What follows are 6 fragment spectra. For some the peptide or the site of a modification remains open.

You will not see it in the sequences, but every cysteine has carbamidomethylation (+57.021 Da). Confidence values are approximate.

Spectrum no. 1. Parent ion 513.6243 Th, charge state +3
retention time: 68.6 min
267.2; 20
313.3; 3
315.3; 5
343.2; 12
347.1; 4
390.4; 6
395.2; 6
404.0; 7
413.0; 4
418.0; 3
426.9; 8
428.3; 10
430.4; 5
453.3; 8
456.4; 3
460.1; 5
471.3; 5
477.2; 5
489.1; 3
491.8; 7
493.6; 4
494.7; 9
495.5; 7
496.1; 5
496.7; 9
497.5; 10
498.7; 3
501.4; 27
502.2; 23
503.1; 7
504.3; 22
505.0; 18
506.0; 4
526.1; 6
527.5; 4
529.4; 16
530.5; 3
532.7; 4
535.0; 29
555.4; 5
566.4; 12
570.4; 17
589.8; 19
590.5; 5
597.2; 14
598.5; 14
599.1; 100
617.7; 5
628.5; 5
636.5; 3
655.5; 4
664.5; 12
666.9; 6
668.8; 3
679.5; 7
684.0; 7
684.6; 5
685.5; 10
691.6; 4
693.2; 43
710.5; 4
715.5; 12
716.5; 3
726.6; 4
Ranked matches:
1) GPGMGAPLHSVVIAAR[Label:13C(6)], uncertain, 60%
Matched peaks:
y10 2+: 535.0
y11 2+: 570.4
y12 2+: 599.1
y13 2+: 664.5
y14 2+: 693.2
b4: 343.2
b6: 471.3

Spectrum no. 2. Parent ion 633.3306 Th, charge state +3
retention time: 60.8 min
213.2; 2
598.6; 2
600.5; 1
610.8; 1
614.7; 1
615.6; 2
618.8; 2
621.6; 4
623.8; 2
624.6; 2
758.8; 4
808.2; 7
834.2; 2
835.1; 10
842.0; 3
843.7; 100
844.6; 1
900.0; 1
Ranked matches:
1) VIAVSHGPSGSNYEYLAK[Label:13C(6)], uncertain, 60%
Matched peaks:
y14 2+: 758.8
y15 2+: 808.2
y16 2+: 843.7
b2: 213.2

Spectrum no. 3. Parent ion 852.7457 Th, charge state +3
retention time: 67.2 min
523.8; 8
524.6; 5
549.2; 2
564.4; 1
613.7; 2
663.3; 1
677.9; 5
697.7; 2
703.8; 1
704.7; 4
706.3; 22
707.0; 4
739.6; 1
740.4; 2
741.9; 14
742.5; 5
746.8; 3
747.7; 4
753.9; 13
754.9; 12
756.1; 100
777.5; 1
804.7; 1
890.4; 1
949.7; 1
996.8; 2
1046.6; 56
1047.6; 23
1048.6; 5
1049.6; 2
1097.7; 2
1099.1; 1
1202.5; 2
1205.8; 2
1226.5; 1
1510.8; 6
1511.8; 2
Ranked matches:
1) TSVYIGTIDNEAFVGPETVDETAK, uncertain, 60%
Matched peaks:
y10: 1046.6
y10 2+: 523.8
b13 2+: 706.3
b14: 1510.8
b14 2+: 756.1
y10 M+1: 1047.6
b14 M+1: 1511.8

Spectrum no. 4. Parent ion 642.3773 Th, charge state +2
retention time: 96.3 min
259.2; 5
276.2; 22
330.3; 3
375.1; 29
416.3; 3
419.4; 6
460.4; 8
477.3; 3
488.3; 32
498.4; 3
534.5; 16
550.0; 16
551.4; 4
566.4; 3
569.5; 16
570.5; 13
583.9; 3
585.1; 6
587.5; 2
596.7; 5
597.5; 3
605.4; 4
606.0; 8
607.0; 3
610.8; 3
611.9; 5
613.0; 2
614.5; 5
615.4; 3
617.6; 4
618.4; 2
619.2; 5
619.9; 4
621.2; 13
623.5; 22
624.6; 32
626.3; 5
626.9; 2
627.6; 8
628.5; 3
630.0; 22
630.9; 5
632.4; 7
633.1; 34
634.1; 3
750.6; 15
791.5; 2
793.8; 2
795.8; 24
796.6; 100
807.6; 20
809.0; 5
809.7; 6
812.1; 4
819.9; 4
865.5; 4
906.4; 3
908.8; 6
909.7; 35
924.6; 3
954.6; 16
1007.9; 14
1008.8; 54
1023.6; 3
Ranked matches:
1) FQVIPEYLIR[Label:13C(6)], secure, 98%
Monoisotopic mass: 1282.7381 Da; Mass error: +1.5 ppm; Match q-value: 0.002; From protein: Tyrosine-protein phosphatase YVH1 (YVH1, Q02256); Protein's organism: Saccharomyces cerevisiae
Matched peaks:
y4: 570.5
y6: 796.6
y7: 909.7
y8: 1008.8
b2: 276.2
b3: 375.1
b4: 488.3
b2-NH3: 259.2
a4: 460.4
precursor-H2O 2+: 633.1

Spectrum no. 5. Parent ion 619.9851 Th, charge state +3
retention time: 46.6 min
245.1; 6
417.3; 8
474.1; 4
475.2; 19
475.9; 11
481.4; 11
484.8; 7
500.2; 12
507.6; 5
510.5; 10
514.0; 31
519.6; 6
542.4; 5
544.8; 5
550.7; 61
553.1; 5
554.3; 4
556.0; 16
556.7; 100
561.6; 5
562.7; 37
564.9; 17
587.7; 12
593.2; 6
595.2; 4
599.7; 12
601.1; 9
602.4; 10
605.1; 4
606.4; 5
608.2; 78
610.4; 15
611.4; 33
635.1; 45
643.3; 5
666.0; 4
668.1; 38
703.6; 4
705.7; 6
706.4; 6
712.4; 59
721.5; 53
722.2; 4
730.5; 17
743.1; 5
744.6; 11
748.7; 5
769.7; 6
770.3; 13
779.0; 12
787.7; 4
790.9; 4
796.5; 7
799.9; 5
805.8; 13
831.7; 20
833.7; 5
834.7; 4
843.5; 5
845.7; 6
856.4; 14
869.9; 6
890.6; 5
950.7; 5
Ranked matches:
1) GDEDPEK[Label:13C(6)]LHTLTTSFR[Label:13C(6)], secure, 99%
Monoisotopic mass: 1856.9307 Da; Mass error: +1.5 ppm; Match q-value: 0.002; From protein: Dolichyl-phosphate-mannose--protein mannosyltransferase 2 (PMT2, P31382); Protein's organism: Saccharomyces cerevisiae
Matched peaks:
y6: 730.5
y7: 831.7
y8 2+: 484.8
y10 2+: 608.2
y12 2+: 721.5
y12 3+: 481.4
y13 2+: 779.0
y14 2+: 843.5
y14 3+: 562.7
y15 3+: 601.1
b4: 417.3
b6: 643.3
b8: 890.6
b10 2+: 564.9
b10-H2O 2+: 556.0
y6-H2O or y12-H2O 2+: 712.4

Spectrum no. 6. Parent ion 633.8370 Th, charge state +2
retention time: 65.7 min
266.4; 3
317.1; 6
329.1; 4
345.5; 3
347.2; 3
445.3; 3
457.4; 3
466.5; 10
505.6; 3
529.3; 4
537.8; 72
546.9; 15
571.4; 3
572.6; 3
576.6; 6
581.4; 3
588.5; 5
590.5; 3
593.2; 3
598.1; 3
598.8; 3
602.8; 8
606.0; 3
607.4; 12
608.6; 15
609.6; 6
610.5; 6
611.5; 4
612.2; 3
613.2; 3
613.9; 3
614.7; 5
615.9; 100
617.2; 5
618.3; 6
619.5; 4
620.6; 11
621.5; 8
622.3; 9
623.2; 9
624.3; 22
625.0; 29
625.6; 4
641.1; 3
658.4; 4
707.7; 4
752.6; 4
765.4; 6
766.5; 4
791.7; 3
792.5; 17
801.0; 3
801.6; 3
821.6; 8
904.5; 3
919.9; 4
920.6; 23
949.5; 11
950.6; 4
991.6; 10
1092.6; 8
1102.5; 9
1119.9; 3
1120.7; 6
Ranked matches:
1) SSTAQYYSILK[Label:13C(6)], secure, 99%
Monoisotopic mass: 1265.6599 Da; Mass error: -0.4 ppm; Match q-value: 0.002; From protein: Putative ATP-dependent RNA helicase YLR419W (YLR419W, Q06698); Protein's organism: Saccharomyces cerevisiae
Matched peaks:
y4: 466.5
y6: 792.5
y7: 920.6
y8: 991.6
y9: 1092.6
y9 2+: 546.9
b4: 347.2
y9-H2O 2+: 537.8
b4-H2O: 329.1
precursor-H2O 2+: 625.0

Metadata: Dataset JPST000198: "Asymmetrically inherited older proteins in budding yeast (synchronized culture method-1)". Sampled organism(s): Saccharomyces cerevisiae. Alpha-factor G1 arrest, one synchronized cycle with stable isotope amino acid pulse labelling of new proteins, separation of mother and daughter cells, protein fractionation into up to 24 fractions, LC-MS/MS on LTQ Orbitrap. Digestion enzyme: trypsin. Data acquired on LTQ Orbitrap. MS2 resolution: low (0.5 m/z tolerance).